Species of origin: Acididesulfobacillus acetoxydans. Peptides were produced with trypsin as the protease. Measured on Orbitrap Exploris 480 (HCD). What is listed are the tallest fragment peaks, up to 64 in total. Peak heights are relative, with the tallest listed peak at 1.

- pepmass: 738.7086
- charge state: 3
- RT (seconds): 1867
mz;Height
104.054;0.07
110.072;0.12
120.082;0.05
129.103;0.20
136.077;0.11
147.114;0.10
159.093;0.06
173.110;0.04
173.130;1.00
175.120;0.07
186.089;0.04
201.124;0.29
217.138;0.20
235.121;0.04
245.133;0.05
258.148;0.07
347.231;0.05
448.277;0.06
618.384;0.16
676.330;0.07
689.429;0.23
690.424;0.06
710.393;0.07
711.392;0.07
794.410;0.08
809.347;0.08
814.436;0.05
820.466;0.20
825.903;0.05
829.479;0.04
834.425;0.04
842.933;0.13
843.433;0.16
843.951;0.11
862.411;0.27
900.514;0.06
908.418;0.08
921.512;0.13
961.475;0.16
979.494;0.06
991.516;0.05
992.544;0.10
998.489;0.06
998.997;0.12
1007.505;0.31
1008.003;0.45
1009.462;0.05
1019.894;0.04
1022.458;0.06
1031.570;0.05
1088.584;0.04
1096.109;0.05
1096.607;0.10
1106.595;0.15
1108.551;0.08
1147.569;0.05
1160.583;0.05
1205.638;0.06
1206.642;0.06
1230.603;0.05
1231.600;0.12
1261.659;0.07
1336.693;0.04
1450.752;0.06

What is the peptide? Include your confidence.
SLGSANPHNMVNATMAGLTSLK
Confidence: 0.99

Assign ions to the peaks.
ion	m/z
a2	173.130
y20^2+i	1008.003
y20^2	1007.505
b2	201.124
y7	689.429
y1-H2O	129.103
y8	820.466
y6	618.384
y16^2+i	843.433
y11	1106.595
y16^2	842.933
y9	921.512
y20-NH3^2	998.997
Imm-H	110.072
y10	992.544
y1	147.114
y15^2	794.410
Imm-M	104.054
b3	258.148
y14	1450.752
y4	448.277
y20-H2O^2	998.489
y3	347.231
b10	1009.462
y11-H2O	1088.584
int. AN	186.089
y16-NH3^2	834.425
y13	1336.693
int. PH	235.121
Looks chimeric with: SKTEMAELADLIR, 2+, precursor 738.90. Ions: y1 175.120, y7 829.479, y8 900.514, b9 961.475, y11 1261.659